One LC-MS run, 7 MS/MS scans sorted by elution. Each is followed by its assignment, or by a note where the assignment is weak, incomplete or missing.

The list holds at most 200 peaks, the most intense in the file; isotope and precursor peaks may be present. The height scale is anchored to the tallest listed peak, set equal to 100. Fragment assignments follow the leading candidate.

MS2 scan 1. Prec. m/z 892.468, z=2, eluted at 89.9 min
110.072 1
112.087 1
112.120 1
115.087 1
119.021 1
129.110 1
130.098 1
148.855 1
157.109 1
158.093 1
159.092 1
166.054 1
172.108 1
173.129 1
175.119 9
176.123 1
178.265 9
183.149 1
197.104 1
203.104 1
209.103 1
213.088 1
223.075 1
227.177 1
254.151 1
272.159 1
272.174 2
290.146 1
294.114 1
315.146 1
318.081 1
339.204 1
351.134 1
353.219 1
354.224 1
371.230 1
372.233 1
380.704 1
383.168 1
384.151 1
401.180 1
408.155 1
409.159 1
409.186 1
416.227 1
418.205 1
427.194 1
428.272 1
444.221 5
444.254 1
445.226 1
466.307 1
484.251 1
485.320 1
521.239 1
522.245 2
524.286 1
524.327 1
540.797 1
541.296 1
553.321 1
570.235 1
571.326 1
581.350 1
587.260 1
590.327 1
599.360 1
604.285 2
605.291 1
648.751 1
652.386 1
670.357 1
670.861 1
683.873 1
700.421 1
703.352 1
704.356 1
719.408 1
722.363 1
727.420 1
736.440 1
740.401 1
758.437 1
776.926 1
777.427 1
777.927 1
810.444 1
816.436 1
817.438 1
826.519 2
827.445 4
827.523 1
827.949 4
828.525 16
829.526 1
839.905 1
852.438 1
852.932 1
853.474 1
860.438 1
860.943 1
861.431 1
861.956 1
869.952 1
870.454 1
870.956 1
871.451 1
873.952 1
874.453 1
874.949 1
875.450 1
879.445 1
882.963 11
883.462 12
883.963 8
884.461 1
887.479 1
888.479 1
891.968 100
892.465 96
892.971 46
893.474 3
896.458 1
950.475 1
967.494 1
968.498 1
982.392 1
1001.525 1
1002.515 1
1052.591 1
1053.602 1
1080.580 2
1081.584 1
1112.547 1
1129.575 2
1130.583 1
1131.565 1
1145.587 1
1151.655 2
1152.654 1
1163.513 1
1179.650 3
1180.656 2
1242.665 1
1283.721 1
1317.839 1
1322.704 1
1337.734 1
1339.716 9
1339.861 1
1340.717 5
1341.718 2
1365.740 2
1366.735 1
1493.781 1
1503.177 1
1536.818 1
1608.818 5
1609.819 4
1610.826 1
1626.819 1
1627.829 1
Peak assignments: 891.968 = p^2 | 892.465 = p^2 isotope | 892.971 = p^2 2nd isotope | 883.462 = p-H2O^2 isotope | 882.963 = p-H2O^2 | 175.119 = y_1 | 1339.716 = y_11 | 883.963 = p-H2O^2 2nd isotope | 1340.717 = y_11 isotope | 1608.818 = b_14 | 444.221 = b_4 | 827.445 = y_14^2 | 1609.819 = b_14 isotope | 827.949 = y_14^2 isotope | 1179.650 = b_11 | 893.474 = p^2 3rd isotope | 1080.580 = b_10 | 1180.656 = b_11 isotope | 1151.655 = a_11 | 1341.718 = y_11 2nd isotope | 604.285 = y_4 | 1129.575 = y_9 | 1365.740 = b_12 | 703.352 = y_5 | 587.260 = y_4-NH3 | 884.461 = p-H2O^2 3rd isotope | 1610.826 = b_14 2nd isotope | 1001.525 = y_8 | 401.180 = y_3-NH3 | 1366.735 = b_12 isotope | 1130.583 = y_9 isotope | 159.092 = W immonium | 816.436 = y_6 | 887.479 = y_7 | 1081.584 = b_10 isotope | 1152.654 = a_11 isotope | 484.251 = b_9^2 | 967.494 = b_9 | 339.204 = internal PIQ | 1052.591 = a_10 | 445.226 = b_4 isotope | 670.861 = y_11^2 isotope | 418.205 = y_3 | 1322.704 = y_11-NH3 | 888.479 = y_7 isotope | 896.458 = b_8 | 427.194 = b_4-NH3 | 704.356 = y_5 isotope | 670.357 = y_11^2 | 777.427 = y_13^2 isotope | 540.797 = b_10^2 | 776.926 = y_13^2 | 1242.665 = y_10 | 416.227 = a_4 | 290.146 = y_2 | 176.123 = y_1 isotope | 968.498 = b_9 isotope | 817.438 = y_6 isotope | 1337.734 = a_12 | 1112.547 = y_9-NH3 | 315.146 = internal WQ | 112.087 = R-NH3 immonium | 158.093 = y_1-NH3 | 777.927 = y_13^2 2nd isotope | 1493.781 = b_13 | 950.475 = b_9-NH3 | 590.327 = b_11^2 | 524.286 = internal PIQNA | 213.088 = b_2-H2O | 1053.602 = a_10 isotope | 879.445 = b_8-NH3 | 541.296 = b_10^2 isotope | 605.291 = y_4 isotope | 157.109 = y_1-H2O | 203.104 = a_2
Proposed sequence: ETGRPIQNAIVWQDR via the M+1 peak
Confidence: high, 99%
Mods: none
Share of listed intensity explained: 84%
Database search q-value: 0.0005
Observed mass: 1782.921 Da (M+1 peak)

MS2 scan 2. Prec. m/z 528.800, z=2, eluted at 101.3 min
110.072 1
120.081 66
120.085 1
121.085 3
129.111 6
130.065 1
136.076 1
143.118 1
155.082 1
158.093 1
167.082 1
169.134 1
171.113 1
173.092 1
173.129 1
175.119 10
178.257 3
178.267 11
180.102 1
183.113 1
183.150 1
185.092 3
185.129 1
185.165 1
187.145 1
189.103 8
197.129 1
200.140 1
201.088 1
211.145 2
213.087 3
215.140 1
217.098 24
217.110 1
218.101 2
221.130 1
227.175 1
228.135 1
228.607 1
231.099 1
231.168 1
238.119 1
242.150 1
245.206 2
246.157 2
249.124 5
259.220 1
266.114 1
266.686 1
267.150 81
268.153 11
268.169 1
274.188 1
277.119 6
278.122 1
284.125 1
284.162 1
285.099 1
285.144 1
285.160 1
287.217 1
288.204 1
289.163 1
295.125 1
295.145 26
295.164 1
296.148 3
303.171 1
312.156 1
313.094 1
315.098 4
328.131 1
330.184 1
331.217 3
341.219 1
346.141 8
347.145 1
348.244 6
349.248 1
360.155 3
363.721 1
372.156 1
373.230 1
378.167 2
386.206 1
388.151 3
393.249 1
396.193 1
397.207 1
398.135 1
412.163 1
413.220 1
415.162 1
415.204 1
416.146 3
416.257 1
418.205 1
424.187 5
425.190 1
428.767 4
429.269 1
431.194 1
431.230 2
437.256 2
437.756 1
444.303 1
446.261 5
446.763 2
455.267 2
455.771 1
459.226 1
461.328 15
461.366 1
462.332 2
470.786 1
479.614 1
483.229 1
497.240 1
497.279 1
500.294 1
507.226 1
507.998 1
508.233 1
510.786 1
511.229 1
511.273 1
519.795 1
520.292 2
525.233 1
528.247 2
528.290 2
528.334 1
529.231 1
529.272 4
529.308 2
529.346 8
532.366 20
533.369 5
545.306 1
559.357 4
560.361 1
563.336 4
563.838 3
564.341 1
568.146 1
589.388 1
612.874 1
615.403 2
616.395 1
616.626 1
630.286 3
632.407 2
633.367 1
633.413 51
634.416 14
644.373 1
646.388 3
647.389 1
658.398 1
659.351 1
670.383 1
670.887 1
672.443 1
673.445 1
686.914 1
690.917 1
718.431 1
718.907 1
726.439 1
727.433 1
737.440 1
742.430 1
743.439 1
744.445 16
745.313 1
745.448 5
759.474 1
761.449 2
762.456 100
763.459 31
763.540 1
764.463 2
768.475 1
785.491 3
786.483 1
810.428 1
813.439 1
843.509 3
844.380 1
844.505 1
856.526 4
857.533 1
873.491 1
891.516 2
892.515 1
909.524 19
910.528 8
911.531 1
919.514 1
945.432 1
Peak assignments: 175.119 = y_1 | 559.357 = y_5 | 213.087 = b_2 | 843.509 = y_8 | 185.092 = a_2 | 672.443 = y_6 | 786.483 = y_7 | 470.786 = y_9^2 | 560.361 = y_5 isotope | 673.445 = y_6 isotope | 288.204 = y_2 | 497.240 = b_5 | 158.093 = y_1-NH3 | 768.475 = y_7-H2O
Proposed sequence: DPGNLGTIIR via the M+1 peak
Confidence: medium, 65%
Other possibilities: something unlisted [very low, 35%]
Observed mass: 1055.585 Da (M+1 peak)

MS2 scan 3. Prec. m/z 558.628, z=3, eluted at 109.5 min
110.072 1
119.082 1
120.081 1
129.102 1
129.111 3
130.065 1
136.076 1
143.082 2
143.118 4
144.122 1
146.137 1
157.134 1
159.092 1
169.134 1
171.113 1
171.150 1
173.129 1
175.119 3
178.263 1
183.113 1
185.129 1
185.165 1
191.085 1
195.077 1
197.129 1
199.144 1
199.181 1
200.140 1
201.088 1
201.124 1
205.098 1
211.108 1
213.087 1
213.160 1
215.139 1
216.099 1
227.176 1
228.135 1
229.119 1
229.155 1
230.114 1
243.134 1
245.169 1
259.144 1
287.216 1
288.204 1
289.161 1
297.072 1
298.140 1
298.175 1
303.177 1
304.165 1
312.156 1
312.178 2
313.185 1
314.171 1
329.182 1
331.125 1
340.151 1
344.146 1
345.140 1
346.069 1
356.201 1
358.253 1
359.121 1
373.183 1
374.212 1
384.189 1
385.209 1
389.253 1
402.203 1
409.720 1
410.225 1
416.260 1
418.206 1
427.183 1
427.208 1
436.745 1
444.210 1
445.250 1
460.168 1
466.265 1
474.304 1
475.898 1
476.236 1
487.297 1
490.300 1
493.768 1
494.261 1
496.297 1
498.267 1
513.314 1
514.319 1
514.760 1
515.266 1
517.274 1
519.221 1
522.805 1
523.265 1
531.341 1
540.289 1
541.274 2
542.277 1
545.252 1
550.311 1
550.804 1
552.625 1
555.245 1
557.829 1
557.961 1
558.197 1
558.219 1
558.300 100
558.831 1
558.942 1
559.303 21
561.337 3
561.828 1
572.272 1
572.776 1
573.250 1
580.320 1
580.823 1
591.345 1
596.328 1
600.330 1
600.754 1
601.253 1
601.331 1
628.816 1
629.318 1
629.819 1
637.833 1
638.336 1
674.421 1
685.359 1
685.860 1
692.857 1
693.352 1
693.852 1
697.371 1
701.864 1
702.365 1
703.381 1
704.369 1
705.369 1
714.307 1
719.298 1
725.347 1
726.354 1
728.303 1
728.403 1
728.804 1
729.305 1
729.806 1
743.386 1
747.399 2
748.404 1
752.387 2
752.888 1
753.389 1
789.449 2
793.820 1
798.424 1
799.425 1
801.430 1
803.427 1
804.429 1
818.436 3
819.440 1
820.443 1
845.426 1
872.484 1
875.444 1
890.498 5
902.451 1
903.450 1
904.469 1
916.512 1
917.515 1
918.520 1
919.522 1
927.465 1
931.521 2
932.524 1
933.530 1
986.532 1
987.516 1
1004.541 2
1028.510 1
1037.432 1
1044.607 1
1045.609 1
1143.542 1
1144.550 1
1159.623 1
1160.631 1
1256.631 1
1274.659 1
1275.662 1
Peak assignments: 175.119 = y_1 | 312.178 = y_2 | 120.081 = F immonium | 798.424 = y_7 | 628.816 = y_11^2 | 1143.542 = y_10 | 205.098 = b_2 | 629.318 = y_11^2 isotope | 596.328 = y_5 | 697.371 = y_6 | 304.165 = b_3 | 1144.550 = y_10 isotope | 514.760 = y_9^2 | 110.072 = H immonium | 728.403 = b_7-H2O | 1256.631 = y_11 | 685.359 = y_12^2 | 927.465 = y_8 | 1028.510 = y_9 | 572.272 = y_10^2 | 875.444 = b_8 | 572.776 = y_10^2 isotope | 552.625 = p-NH3^3 | 799.425 = y_7 isotope | 685.860 = y_12^2 isotope | 515.266 = y_9^2 isotope | 629.819 = y_11^2 2nd isotope
Proposed sequence: FGVILDTETTGLNHR via the M+1 peak
Confidence: fairly high, 90%
Mods: none
Share of listed intensity explained: 7%
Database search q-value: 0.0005
Observed mass: 1672.862 Da (M+1 peak)

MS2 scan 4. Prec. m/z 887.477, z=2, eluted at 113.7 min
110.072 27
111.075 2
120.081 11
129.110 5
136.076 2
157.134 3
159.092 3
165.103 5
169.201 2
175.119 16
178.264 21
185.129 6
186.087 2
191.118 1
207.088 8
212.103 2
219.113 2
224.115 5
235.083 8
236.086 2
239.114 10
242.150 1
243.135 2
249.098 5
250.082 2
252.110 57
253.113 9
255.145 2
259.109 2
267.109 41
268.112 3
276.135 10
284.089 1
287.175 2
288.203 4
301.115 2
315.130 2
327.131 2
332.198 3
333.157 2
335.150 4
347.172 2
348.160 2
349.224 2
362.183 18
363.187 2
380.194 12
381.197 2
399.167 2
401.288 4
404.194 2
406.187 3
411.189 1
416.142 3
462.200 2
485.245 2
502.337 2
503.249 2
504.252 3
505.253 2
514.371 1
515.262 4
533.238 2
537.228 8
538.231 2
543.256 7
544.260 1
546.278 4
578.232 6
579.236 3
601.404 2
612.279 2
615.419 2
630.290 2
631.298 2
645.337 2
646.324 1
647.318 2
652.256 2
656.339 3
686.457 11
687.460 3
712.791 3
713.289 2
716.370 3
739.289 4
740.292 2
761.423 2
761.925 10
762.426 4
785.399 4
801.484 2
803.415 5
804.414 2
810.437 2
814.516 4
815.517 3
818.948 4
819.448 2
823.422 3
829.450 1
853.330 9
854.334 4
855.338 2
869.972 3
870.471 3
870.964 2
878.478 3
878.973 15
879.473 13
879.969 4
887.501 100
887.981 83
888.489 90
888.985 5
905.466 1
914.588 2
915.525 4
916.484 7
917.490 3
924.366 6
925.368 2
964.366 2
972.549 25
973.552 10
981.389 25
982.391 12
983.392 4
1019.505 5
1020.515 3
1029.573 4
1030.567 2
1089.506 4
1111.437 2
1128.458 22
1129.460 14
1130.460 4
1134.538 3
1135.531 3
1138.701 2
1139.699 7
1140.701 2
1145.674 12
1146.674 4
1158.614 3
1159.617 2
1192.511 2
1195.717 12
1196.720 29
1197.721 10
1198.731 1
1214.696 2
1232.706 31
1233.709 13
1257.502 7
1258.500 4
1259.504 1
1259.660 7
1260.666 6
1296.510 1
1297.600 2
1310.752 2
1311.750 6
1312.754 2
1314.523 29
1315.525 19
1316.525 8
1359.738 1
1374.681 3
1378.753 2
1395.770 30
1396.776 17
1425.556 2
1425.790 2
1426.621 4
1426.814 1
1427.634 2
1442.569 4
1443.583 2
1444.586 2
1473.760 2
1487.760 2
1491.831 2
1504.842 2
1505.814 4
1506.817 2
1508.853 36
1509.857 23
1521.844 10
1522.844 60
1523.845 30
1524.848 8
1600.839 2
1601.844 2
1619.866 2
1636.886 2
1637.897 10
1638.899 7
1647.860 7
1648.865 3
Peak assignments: 1522.844 = y_14 isotope | 252.110 = b_2 | 1523.845 = y_14 2nd isotope | 1196.720 = y_11 isotope | 110.072 = H immonium | 175.119 = y_1 | 1195.717 = y_11 | 1521.844 = y_14 | 761.925 = y_14^2 isotope | 1197.721 = y_11 2nd isotope | 253.113 = b_2 isotope | 1524.848 = y_14 3rd isotope | 235.083 = b_2-NH3 | 1139.699 = y_10 isotope | 1311.750 = y_12 isotope | 578.232 = b_5 | 224.115 = a_2 | 762.426 = y_14^2 2nd isotope | 288.203 = y_2 | 401.288 = y_3 | 814.516 = y_7 | 815.517 = y_7 isotope | 579.236 = b_5 isotope | 502.337 = y_4 | 1138.701 = y_10 | 1310.752 = y_12 | 1140.701 = y_10 2nd isotope | 236.086 = b_2-NH3 isotope | 601.404 = y_5 | 111.075 = H immonium isotope | 1312.754 = y_12 2nd isotope | 761.423 = y_14^2 | 1198.731 = y_11 3rd isotope
Proposed sequence: HNPNDGPQVNVVTLLR via the M+1 peak
Confidence: high, 98%
Mods: none
Share of listed intensity explained: 23%
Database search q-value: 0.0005
Observed mass: 1772.939 Da (M+1 peak)

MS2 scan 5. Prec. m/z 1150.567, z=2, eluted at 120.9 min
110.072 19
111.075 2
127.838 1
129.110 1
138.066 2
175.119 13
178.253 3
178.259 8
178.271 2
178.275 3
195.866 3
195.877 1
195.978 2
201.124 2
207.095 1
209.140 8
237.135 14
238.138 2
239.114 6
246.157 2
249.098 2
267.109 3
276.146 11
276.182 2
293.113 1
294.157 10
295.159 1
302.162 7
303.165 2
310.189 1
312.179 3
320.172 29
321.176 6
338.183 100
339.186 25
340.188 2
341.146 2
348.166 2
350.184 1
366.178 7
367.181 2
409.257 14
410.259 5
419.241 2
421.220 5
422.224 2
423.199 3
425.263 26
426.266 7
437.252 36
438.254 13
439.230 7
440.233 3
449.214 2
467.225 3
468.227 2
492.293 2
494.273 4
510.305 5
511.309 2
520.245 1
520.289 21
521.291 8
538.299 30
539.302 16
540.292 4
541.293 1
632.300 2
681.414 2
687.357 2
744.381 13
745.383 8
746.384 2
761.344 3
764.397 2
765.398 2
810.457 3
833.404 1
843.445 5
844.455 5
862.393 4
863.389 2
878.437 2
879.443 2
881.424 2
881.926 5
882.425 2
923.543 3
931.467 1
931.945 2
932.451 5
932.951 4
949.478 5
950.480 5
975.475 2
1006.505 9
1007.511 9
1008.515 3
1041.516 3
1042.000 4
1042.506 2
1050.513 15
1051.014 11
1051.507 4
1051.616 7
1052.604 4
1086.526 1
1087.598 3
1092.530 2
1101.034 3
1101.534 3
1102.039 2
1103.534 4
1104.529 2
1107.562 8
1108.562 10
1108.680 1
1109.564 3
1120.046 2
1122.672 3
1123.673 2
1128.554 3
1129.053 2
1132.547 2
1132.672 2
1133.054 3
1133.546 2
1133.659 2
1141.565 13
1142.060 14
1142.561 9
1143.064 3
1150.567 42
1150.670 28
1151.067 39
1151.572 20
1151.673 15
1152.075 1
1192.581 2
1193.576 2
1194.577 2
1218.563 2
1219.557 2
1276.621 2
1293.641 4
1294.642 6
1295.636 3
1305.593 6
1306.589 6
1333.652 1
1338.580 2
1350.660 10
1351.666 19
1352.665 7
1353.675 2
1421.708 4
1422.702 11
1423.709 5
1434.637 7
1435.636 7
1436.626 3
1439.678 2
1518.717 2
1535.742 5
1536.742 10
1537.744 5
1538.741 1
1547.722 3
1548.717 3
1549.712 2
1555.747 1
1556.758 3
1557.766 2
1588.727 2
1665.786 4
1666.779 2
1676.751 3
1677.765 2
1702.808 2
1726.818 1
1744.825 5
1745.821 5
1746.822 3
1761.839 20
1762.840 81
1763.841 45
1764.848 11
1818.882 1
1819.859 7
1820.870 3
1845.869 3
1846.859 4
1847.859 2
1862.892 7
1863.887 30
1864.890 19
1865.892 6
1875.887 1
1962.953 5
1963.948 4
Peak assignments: 338.183 = b_3 | 1762.840 = y_15 isotope | 1763.841 = y_15 2nd isotope | 437.252 = b_4 | 538.299 = b_5 | 1863.887 = y_16 isotope | 320.172 = b_3-H2O | 425.263 = y_3 | 339.186 = b_3 isotope | 520.289 = b_5-H2O | 1761.839 = y_15 | 1864.890 = y_16 2nd isotope | 110.072 = H immonium | 1351.666 = y_11 isotope | 539.302 = b_5 isotope | 237.135 = internal HV | 1142.060 = p-NH3^2 isotope | 409.257 = a_4 | 1141.565 = p-NH3^2 | 175.119 = y_1 | 438.254 = b_4 isotope | 744.381 = y_6 | 1422.702 = y_12 isotope | 1764.848 = y_15 3rd isotope | 1350.660 = y_11 | 1108.562 = y_9 isotope | 1536.742 = y_13 isotope | 1142.561 = p-NH3^2 2nd isotope | 1007.511 = b_10 isotope | 1006.505 = b_10 | 521.291 = b_5-H2O isotope | 745.383 = y_6 isotope | 209.140 = internal HV-CO | 1107.562 = y_9 | 1862.892 = y_16 | 366.178 = internal DLH | 1352.665 = y_11 2nd isotope | 439.230 = internal THVT | 426.266 = y_3 isotope | 321.176 = b_3-H2O isotope | 239.114 = internal TH | 1865.892 = y_16 3rd isotope | 932.451 = b_9-NH3 | 1745.821 = y_15-NH3 isotope | 1537.744 = y_13 2nd isotope | 843.445 = y_7 | 1744.825 = y_15-NH3 | 410.259 = a_4 isotope | 1535.742 = y_13 | 510.305 = a_5 | 844.455 = y_7 isotope | 950.480 = b_9 isotope | 881.926 = y_15^2 isotope | 1423.709 = y_12 2nd isotope | 949.478 = b_9 | 540.292 = y_4 | 1421.708 = y_12 | 1846.859 = y_16-NH3 isotope | 1109.564 = y_9 2nd isotope | 312.179 = y_2 | 1556.758 = b_14 isotope | 1845.869 = y_16-NH3 | 1143.064 = p-NH3^2 3rd isotope | 1008.515 = b_10 2nd isotope | 440.233 = internal THVT isotope | 1746.822 = y_15-NH3 2nd isotope | 882.425 = y_15^2 2nd isotope | 1353.675 = y_11 3rd isotope | 878.437 = b_8 | 367.181 = internal DLH isotope | 1193.576 = b_11 isotope | 746.384 = y_6 2nd isotope | 340.188 = b_3 2nd isotope | 238.138 = internal HV isotope | 511.309 = a_5 isotope | 1557.766 = b_14 2nd isotope | 879.443 = b_8 isotope | 687.357 = y_5 | 765.398 = b_7 isotope | 931.945 = y_16^2 | 419.241 = b_4-H2O | 881.424 = y_15^2 | 1518.717 = y_13-NH3 | 1192.581 = b_11 | 1847.859 = y_16-NH3 2nd isotope | 764.397 = b_7 | 201.124 = b_2 | 111.075 = H immonium isotope | 341.146 = internal PEN | 1194.577 = b_11 2nd isotope | 1538.741 = y_13 3rd isotope | 310.189 = a_3 | 541.293 = y_4 isotope | 1555.747 = b_14 | 931.467 = b_9-H2O
Proposed sequence: VTHVTPENAGWTYVGFDLHR via the M+1 peak
Confidence: fairly high, 95%
Mods: none
Share of listed intensity explained: 67%
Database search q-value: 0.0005
Observed mass: 2299.119 Da (M+1 peak)

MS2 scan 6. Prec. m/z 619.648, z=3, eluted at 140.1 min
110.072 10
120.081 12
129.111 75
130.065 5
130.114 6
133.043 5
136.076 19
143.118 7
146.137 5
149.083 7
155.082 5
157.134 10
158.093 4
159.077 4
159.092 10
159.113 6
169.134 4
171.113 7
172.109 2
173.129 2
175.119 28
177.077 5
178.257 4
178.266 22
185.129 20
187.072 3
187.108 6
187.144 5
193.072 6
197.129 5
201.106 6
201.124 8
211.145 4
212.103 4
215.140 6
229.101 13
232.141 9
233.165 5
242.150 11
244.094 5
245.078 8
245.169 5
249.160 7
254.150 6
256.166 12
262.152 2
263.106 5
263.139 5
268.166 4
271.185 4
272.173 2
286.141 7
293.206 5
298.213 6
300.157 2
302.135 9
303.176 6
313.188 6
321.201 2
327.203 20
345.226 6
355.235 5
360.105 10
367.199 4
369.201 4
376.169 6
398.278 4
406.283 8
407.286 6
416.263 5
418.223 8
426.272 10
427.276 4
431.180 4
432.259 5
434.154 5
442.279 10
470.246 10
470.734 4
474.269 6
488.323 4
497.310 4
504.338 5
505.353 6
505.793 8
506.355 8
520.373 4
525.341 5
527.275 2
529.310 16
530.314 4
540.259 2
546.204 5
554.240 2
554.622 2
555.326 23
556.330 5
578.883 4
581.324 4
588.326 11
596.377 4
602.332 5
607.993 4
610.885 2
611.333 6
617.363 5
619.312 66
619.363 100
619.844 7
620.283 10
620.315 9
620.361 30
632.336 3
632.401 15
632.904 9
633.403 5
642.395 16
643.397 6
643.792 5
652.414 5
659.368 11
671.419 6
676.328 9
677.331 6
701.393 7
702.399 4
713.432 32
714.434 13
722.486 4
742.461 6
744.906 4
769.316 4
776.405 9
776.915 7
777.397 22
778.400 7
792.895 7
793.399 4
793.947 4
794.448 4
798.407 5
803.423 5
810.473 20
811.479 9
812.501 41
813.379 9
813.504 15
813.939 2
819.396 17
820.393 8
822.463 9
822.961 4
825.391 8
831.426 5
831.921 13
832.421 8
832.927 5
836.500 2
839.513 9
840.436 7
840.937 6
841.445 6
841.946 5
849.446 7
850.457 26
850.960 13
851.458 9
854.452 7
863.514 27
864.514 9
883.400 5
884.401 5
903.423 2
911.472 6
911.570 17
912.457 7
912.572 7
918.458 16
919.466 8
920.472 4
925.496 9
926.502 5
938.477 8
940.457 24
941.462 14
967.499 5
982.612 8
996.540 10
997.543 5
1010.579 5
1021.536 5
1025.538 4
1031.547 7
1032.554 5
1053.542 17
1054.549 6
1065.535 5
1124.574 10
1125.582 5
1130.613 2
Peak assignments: 175.119 = y_1 | 819.396 = y_7 | 918.458 = y_8 | 659.368 = y_6 | 588.326 = y_5 | 110.072 = H immonium | 159.092 = W immonium | 232.141 = y_2 | 418.223 = y_3 | 825.391 = b_8 | 820.393 = y_7 isotope | 938.477 = b_9 | 919.466 = y_8 isotope | 840.436 = y_15-H2O^2 | 1031.547 = y_9 | 792.895 = y_14^2 | 849.446 = y_15^2 | 254.150 = b_3-H2O | 840.937 = y_15-H2O^2 isotope | 841.445 = y_15-H2O^2 2nd isotope | 841.946 = y_15-H2O^2 3rd isotope | 133.043 = C(cam) immonium | 1032.554 = y_9 isotope | 793.399 = y_14^2 isotope | 159.077 = b_2 | 158.093 = y_1-NH3 | 920.472 = y_8 2nd isotope | 1130.613 = y_10
Proposed sequence: GTIMADHVIVC(cam)AGLWGR via the M+1 peak
Confidence: high, 99%
Mods: carbamidomethylation on C11
Share of listed intensity explained: 13%
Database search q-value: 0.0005
Observed mass: 1855.922 Da (M+1 peak)

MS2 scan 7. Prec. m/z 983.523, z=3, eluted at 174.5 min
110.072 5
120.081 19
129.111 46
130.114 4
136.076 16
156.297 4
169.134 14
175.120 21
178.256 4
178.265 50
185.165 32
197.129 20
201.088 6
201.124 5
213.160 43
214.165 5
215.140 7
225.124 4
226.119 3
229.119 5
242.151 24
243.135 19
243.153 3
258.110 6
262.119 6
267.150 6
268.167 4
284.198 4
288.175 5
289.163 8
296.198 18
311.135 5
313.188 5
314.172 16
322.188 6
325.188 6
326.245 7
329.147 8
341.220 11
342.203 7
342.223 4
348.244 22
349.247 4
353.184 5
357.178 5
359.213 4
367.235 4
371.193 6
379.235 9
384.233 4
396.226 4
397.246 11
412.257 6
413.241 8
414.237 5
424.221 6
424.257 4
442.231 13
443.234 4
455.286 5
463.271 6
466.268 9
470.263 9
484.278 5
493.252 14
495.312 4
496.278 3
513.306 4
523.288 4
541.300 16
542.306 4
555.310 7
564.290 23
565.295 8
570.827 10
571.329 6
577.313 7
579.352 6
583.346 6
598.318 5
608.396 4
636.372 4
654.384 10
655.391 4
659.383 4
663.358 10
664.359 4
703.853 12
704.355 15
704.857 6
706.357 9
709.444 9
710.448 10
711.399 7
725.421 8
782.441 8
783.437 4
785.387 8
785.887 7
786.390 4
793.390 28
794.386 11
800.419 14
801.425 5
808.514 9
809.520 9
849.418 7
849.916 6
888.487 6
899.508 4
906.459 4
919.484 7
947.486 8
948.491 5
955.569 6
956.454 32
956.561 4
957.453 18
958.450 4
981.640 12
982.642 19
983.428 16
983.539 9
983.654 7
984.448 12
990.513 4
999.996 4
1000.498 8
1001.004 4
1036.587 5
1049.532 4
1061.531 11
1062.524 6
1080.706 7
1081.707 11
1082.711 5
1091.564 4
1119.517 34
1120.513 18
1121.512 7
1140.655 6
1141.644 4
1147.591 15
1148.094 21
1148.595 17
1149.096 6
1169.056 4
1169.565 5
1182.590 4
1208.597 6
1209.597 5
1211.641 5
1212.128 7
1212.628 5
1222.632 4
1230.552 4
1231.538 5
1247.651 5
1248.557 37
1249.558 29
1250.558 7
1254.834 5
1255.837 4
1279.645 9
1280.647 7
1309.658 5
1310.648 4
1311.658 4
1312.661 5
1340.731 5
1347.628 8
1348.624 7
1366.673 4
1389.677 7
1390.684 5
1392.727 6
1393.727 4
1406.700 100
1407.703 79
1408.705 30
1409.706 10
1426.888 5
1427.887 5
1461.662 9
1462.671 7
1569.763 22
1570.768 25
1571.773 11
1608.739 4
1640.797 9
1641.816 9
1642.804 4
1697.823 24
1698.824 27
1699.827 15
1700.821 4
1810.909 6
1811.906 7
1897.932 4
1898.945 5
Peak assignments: 1406.700 = y_13 | 1407.703 = y_13 isotope | 213.160 = b_2 | 185.165 = a_2 | 1408.705 = y_13 2nd isotope | 1698.824 = y_16 isotope | 1570.768 = y_14 isotope | 242.151 = internal LGA | 1697.823 = y_16 | 564.290 = y_6 | 1569.763 = y_14 | 1148.094 = y_22^2 isotope | 175.120 = y_1 | 120.081 = F immonium | 296.198 = internal PVV | 1148.595 = y_22^2 2nd isotope | 136.076 = Y immonium | 314.172 = internal IEA | 1147.591 = y_22^2 | 704.355 = y_13^2 isotope | 1699.827 = y_16 2nd isotope | 800.419 = y_8 | 493.252 = y_5 | 703.853 = y_13^2 | 1061.531 = y_10 | 397.246 = internal PVVT | 1571.773 = y_14 2nd isotope | 663.358 = y_7 | 1409.706 = y_13 3rd isotope | 654.384 = b_7 | 1640.797 = y_15 | 947.486 = y_9 | 289.163 = y_3 | 1000.498 = y_19^2 isotope | 565.295 = y_6 isotope | 413.241 = internal VIEA | 785.387 = y_14^2 | 329.147 = internal EAGA | 785.887 = y_14^2 isotope | 1811.906 = y_17 isotope | 326.245 = b_3 | 1389.677 = y_13-NH3 | 342.203 = internal VIE | 849.418 = y_16^2 | 262.119 = internal GFG | 325.188 = internal GAPV | 1149.096 = y_22^2 3rd isotope | 849.916 = y_16^2 isotope | 371.193 = internal IEAG | 1810.909 = y_17 | 1208.597 = y_11 | 704.857 = y_13^2 2nd isotope | 258.110 = internal EAG | 583.346 = b_6 | 1390.684 = y_13-NH3 isotope | 1898.945 = y_18 isotope | 948.491 = y_9 isotope | 484.278 = internal PVVTS | 110.072 = H immonium | 1309.658 = y_12 | 1209.597 = y_11 isotope | 455.286 = b_4 | 801.425 = y_8 isotope | 214.165 = b_2 isotope | 655.391 = b_7 isotope | 664.359 = y_7 isotope | 1897.932 = y_18 | 636.372 = b_7-H2O | 786.390 = y_14^2 2nd isotope | 367.235 = internal APVV | 268.167 = internal APV | 1049.532 = y_20^2 | 1700.821 = y_16 3rd isotope | 999.996 = y_19^2 | 1001.004 = y_19^2 2nd isotope | 226.119 = internal GAP | 243.153 = internal LGA isotope
Proposed sequence: LVIEAGAPVVTSLGAYPTFNFHVAGFGGR via the M+1 peak
Confidence: high, 99%
Mods: none
Share of listed intensity explained: 48%
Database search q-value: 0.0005
Observed mass: 2947.547 Da (M+1 peak)

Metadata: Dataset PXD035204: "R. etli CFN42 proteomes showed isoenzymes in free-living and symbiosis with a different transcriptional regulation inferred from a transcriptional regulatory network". organism=Rhizobium etli CFN 42. Conditions of this sample: strain: CFN42; material: free-living cells; setting: free-living culture; time: 6 h growth; medium: minimal medium with ammonium chloride and succinate. Proteins were proteolysed with trypsin. Run on LTQ, fragmented with HCD.